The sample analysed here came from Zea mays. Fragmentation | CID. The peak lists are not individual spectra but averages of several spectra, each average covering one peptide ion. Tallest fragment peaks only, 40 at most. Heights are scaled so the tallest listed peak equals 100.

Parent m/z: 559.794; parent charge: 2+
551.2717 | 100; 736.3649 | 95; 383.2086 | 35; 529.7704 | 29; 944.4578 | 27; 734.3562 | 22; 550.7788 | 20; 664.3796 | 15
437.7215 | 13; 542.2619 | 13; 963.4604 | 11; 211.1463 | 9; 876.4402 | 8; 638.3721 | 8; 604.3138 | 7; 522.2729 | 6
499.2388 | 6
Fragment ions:
551.2717  p-NH3^2
736.3649  b6
383.2086  y3
944.4578  b8
734.3562  y6
550.7788  p-H2O^2
604.3138  b5-NH3
522.2729  b4
Sequence: RVEHVDHAR (firm, 99%)
Explained intensity: 74% | Order not shown by the fragments: R1-E3, V5-D6, H7-A8